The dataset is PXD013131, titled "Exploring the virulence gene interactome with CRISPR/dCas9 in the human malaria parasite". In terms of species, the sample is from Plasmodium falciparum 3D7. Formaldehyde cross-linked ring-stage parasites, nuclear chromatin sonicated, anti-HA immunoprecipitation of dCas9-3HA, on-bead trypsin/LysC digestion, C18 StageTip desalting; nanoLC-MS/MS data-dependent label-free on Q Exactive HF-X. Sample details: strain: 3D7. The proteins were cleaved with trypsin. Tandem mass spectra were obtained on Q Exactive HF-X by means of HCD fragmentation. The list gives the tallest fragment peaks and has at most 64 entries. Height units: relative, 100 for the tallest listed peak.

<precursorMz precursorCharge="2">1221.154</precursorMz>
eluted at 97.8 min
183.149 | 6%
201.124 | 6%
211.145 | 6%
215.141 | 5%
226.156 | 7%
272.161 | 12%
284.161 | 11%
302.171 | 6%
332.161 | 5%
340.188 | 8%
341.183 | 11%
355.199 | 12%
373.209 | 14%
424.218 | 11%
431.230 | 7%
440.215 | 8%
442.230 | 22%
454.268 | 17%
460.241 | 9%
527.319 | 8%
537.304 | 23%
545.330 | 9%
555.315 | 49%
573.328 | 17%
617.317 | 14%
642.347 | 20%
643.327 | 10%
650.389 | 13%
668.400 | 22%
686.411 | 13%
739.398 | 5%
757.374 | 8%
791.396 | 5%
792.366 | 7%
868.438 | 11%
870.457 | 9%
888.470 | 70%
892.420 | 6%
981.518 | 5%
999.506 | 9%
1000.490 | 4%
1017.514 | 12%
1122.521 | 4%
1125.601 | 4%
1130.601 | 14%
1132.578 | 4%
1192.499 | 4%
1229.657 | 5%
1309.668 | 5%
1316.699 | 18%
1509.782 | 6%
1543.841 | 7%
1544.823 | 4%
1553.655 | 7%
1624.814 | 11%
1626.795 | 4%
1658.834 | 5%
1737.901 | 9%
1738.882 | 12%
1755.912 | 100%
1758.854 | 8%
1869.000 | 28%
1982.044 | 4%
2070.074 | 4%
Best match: TGLTSILPDNISVLEPKTDTVDL, very strong
Formula: C107H181N25O39; Calculated mass: 2440.2949 Da; Protein: 40S ribosomal protein S3 (PF3D7_1465900, Q8IKH8); Protein positions: 199-221; Measured neutral mass: 2440.293 Da
Peak annotations:
| m/z | ion |
|---|---|
| 888.470 | y(8) |
| 1017.514 | y(9) |
| 1130.601 | y(10) |
| 1229.657 | y(11) |
| 1316.699 | y(12) |
| 1543.841 | y(14) |
| 1658.834 | y(15) |
| 1755.912 | y(16) |
| 1869.000 | y(17) |
| 1982.044 | y(18) |
| 272.161 | b(3) |
| 373.209 | b(4) |
| 460.241 | b(5) |
| 573.328 | b(6) |
| 686.411 | b(7) |
| 1125.601 | b(11) |
| 870.457 | y(8)-H2O |
| 999.506 | y(9)-H2O |
| 1000.490 | y(9)-NH3 |
| 1737.901 | y(16)-H2O |
| 1738.882 | y(16)-NH3 |
| 355.199 | b(4)-H2O |
| 442.230 | b(5)-H2O |
| 555.315 | b(6)-H2O |
| 668.400 | b(7)-H2O |
| 545.330 | a(6) |
| 183.149 | internal LP-CO |
| 201.124 | internal SI |
| 211.145 | internal LP |
| 215.141 | internal LT |
| 226.156 | internal PK |
| 284.161 | internal LTS-H2O |
| 302.171 | internal LTS |
| 340.188 | internal LEP |
| 440.215 | internal LPDN |
| 642.347 | internal PKTDTV |